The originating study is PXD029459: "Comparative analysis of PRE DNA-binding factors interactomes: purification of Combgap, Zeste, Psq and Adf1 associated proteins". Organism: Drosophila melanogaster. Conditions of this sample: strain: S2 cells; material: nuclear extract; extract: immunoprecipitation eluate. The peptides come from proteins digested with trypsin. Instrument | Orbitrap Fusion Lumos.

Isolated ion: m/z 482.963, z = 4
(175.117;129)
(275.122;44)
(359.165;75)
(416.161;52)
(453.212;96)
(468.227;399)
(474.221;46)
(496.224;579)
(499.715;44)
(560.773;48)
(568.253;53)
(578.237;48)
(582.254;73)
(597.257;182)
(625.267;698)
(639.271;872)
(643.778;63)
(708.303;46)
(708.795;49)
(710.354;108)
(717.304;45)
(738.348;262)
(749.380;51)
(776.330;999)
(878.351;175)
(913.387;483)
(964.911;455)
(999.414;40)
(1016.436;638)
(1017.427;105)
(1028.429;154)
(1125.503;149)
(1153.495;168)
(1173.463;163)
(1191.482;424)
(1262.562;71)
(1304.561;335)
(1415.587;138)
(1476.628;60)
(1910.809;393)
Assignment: SRDHELYDHHGEYDR
Estimated confidence: 0.99
PTMs: none
Molecular formula: C81H113N27O29
Matched intensity: 87%
Protein: QKR58E-1 (qkr58E-1, O44435)
Position in protein: 289-303
Taxon: Drosophila melanogaster
Precursor neutral mass: 1927.823 Da
Residues whose order the peaks leave open: S1-D3, Y13-D14
Peaks accounted for:
y6	776.330
y5	639.271
b5	625.267
b8	1016.436
b4	496.224
y7	913.387
parent^2	964.911
y9	1191.482
a4	468.227
y10	1304.561
b6	738.348
b9	1153.495
y9-18	1173.463
y8	1028.429
a9	1125.503
y11-18	1415.587
y1	175.117
a6	710.354
y3	453.212
b3	359.165
y4	582.254
y10-18^2	643.778
b12	1476.628
b9-18^2	568.253
y11-17^2	708.795
y11-18^2	708.303
y11^2	717.304
int. HH	275.122
b8-18^2	499.715
b8-17	999.414